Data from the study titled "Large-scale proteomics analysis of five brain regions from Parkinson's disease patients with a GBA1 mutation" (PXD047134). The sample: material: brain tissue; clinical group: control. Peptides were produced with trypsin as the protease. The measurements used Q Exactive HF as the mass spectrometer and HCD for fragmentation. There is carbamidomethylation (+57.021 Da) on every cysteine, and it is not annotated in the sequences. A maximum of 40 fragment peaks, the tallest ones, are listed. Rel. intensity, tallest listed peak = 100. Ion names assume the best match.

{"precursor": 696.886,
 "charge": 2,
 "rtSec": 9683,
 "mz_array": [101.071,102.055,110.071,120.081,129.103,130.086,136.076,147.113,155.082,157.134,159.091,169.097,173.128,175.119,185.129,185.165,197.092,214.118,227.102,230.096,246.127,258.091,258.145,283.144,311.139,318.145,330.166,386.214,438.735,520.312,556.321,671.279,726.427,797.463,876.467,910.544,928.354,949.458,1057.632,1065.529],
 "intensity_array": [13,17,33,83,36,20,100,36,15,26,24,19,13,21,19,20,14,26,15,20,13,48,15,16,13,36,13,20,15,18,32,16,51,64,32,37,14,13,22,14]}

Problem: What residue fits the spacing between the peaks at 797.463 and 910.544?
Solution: A residue mass of 113.084, that of leucine or isoleucine (L/I), matches the observed gap of 113.081.

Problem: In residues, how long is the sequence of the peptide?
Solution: It contains 14 residues.

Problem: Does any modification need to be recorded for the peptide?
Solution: None.

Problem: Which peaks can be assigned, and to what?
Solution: 175.119 (y1), 386.214 (y4), 556.321 (y6), 726.427 (y8), 797.463 (y9), 910.544 (y10), 155.082 (b2-H2O), 318.145 (b3-H2O), 876.467 (b9-H2O), 157.134 (internal-LA-CO), 185.129 (internal-LA), 283.144 (internal-YF-CO), 311.139 (internal-YF), 120.081 (F immonium), 136.076 (Y immonium)

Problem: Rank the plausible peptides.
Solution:
1. ATYFLAGLGLGPGR	almost certain